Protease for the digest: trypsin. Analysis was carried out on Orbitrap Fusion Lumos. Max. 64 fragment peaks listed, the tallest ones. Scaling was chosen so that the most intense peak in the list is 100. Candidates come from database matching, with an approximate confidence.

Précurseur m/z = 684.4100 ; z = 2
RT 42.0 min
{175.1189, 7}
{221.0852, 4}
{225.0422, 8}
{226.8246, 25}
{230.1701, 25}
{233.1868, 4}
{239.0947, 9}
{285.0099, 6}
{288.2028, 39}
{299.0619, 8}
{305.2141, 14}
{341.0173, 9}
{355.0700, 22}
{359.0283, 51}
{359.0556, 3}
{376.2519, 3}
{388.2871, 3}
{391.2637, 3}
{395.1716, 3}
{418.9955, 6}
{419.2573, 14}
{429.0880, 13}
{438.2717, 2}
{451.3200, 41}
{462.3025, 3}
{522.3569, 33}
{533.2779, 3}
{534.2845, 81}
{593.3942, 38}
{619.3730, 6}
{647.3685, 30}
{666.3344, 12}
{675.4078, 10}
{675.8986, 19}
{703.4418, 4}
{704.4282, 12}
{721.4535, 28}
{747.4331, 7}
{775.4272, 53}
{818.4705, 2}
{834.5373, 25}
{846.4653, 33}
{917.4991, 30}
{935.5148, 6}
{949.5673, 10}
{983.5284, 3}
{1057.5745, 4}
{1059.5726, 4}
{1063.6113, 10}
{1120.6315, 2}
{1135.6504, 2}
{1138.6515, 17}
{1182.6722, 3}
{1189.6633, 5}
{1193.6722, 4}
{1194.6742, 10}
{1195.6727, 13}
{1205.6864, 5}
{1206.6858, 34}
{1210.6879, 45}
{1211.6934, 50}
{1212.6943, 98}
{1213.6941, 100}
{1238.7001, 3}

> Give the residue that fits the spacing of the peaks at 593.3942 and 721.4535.
Spacing 128.0593 -> glutamine (Q), residue mass 128.0586.

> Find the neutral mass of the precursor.
The calculation (m/z − 1.00728) × 2 returns 1366.805 Da.

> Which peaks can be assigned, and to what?
451.3200 y1 | 522.3569 y2 | 593.3942 y3 | 721.4535 y4 | 834.5373 y5 | 949.5673 y6 | 419.2573 b1 | 534.2845 b2 | 647.3685 b3 | 775.4272 b4 | 846.4653 b5 | 917.4991 b6 | 703.4418 y4-H2O | 704.4282 y4-NH3 | 391.2637 a1 | 619.3730 a3 | 747.4331 a4 | 818.4705 a5 | 675.4078 prec-H2O^2 | 675.8986 prec-NH3^2 | 305.2141 tag ion

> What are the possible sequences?
(tmtpro)-NDIQAAK(tmtpro) (high)

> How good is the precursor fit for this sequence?
Theoretical m/z = 684.4106, thus error = -0.8 ppm.

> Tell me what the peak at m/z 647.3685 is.
The peak at m/z 647.3685 is b3: the first 3 residues (NDI), charge 1+.

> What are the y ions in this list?
y1, y2, y3, y4, y5 and y6.

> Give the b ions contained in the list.
b1, b2, b3, b4, b5 and b6.